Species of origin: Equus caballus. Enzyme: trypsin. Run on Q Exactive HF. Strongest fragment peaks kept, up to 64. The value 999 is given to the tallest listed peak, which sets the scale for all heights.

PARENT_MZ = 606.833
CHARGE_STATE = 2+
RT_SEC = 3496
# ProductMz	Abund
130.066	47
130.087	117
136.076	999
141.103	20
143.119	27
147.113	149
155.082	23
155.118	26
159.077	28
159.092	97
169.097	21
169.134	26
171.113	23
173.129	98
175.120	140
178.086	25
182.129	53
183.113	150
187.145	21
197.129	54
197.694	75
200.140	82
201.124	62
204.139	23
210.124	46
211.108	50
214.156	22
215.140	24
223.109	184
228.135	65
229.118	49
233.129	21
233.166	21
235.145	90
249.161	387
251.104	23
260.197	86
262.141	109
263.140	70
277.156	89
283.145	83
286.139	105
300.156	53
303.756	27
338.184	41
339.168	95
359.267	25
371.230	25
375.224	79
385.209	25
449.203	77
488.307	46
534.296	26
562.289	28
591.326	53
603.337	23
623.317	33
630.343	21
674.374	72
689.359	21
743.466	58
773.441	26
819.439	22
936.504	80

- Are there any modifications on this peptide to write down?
  Negative.

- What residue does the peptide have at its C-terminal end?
  Lysine, symbol K.

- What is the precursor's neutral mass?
  First m/z − 1.00728, then × 2: 1211.651 Da.

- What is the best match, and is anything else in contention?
  YIYVADILDK, probability 0.99

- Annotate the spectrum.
  130.087 is y1-NH3, 136.076 is Y immonium, 143.119 is int VA-CO, 147.113 is y1, 171.113 is int VA, 201.124 is int DI-CO, 229.118 is int DI, 235.145 is int YV-CO, 249.161 is a2, 262.141 is y2, 263.140 is int YV, 277.156 is b2, 286.139 is int VAD, 300.156 is int ADI, 375.224 is y3, 449.203 is int YVAD, 488.307 is y4, 603.337 is y5, 674.374 is y6, 773.441 is y7, 936.504 is y8

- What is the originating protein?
  Paraoxonase (PON3, A0A9L0RNJ9), residues 233 to 242.

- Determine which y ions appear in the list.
  y1, y2, y3, y4, y5, y6, y7 and y8.

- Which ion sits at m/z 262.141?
  The annotation at m/z 262.141 is y2, which stands for the last 2 residues (DK), charge 1+.